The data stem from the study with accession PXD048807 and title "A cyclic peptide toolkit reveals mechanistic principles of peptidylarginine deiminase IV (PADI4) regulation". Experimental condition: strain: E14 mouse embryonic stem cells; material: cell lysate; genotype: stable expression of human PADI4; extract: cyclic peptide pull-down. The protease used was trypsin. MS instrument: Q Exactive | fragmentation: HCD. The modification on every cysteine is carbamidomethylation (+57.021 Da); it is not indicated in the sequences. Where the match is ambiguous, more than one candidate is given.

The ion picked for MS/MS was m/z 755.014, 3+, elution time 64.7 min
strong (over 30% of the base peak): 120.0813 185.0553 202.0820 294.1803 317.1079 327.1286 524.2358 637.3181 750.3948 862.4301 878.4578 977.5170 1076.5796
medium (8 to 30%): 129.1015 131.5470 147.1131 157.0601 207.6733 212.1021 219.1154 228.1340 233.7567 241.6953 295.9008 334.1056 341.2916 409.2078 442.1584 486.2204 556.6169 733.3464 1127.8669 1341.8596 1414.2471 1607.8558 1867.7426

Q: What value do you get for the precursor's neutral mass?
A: That works out to 2262.020 Da: (m/z − 1.00728) × 3.

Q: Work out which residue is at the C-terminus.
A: K, lysine.

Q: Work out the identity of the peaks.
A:
- 147.1131: y1 +K
- 294.1803: y2 +F
- 409.2078: y3 +D
- 524.2358: y4 +D
- 637.3181: y5 +L
- 750.3948: y6 +L
- 878.4578: y7 +Q
- 977.5170: y8 +V
- 1076.5796: y9 +V
- 202.0820: b2 +NS
- 317.1079: b3 +D
- 129.1015: y1-H2O
- 185.0553: b2-NH3
- 212.1021: int. PN
- 228.1340: int. VQ
- 327.1286: int. DPN
- 334.1056: int. GEM(+15.99)
- 442.1584: int. DPND
- 120.0813: immonium F

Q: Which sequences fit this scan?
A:
1) NSDPNDPNGEM(+15.99)VVQLLDDFK, 0.99

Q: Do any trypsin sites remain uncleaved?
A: Count: 0.

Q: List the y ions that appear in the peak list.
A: y1, y2, y3, y4, y5, y6, y7, y8 and y9.